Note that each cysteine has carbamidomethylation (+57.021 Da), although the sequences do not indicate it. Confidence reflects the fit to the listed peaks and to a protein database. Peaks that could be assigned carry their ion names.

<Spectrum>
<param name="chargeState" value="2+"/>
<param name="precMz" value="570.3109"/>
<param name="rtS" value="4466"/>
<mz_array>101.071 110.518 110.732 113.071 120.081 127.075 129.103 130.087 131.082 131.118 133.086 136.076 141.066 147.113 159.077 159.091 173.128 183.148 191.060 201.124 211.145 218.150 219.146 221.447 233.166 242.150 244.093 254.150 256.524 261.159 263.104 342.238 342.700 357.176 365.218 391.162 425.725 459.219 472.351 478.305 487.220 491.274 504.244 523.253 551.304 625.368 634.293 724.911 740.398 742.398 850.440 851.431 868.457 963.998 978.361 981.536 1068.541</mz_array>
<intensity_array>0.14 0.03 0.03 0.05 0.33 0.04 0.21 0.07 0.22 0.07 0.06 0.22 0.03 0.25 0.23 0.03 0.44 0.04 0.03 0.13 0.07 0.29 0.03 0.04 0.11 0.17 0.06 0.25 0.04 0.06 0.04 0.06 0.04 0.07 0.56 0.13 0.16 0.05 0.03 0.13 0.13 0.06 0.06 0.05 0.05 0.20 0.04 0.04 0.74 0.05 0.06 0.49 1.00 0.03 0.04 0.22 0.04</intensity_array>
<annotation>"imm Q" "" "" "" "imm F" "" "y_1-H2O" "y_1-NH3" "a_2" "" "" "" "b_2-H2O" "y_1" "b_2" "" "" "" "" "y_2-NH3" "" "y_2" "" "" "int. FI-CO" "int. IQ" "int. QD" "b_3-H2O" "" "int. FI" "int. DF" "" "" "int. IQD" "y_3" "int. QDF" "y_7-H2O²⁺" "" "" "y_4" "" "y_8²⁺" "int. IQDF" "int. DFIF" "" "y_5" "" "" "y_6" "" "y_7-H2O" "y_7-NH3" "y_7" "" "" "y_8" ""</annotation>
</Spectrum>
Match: ASIQDFIFAK, 99%
Molecular formula: C54H82N12O15
Theoretical neutral mass: 1138.6023 Da
Precursor mass error: +4.4 ppm
Intensity explained: 78%
Bond coverage: 8 of 9
Species: Homo sapiens
Measured neutral mass: 1138.607 Da

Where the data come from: The sample originates from Homo sapiens. The sample: strain: SUP-B15; material: cells; extract: HLA class I bound peptides (immunoprecipitation); method: Q Exactive. Dissociation method: HCD.